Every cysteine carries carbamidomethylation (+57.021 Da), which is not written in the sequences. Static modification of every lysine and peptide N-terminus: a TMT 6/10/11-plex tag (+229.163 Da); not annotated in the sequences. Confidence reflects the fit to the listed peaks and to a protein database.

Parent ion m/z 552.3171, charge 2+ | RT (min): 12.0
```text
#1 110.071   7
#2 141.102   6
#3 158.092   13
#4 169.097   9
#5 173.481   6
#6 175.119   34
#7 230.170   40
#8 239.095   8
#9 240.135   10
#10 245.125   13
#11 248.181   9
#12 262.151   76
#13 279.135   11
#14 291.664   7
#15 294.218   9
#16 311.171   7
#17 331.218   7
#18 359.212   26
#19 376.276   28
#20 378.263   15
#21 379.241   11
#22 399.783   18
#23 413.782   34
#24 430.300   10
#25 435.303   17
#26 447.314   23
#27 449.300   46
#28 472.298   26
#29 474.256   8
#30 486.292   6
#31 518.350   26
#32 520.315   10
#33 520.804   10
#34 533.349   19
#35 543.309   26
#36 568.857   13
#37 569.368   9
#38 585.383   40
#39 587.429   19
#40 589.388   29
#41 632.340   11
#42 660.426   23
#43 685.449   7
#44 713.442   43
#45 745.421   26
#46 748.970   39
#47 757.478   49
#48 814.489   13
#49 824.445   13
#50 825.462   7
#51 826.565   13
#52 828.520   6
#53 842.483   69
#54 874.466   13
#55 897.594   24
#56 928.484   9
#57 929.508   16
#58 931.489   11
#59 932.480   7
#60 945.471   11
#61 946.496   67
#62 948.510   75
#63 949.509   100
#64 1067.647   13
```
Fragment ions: 158.092 y1-NH3; 175.119 y1; 230.170 whole tag; 245.125 y2-NH3; 262.151 y2; 331.218 a1; 359.212 b1; 472.298 b2; 543.309 precursor-H2O++; 585.383 b3; 632.340 y5; 685.449 a4; 713.442 b4; 745.421 y6; 814.489 a5; 825.462 b5-NH3; 842.483 b5; 929.508 b6
Call: EILQESR
Assignment confidence: 0.98
Elemental formula: C44[13C]4H83N12[15N]O16 | Precursor mass error: +1.0 ppm | Intensity explained: 35% | Bonds covered: 6 of 6 | From protein: Heat shock protein 90C (HSP90C, Q66T67) | Species: Chlamydomonas reinhardtii | Measured neutral mass: 1102.620 Da | Order taken from the database: none

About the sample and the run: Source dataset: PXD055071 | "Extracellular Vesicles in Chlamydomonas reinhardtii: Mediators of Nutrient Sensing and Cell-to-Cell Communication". The specimen is from Chlamydomonas reinhardtii. Conditions of this sample: material: extracellular vesicles from culture medium. The protease used was trypsin. These are HCD spectra acquired on Orbitrap Fusion.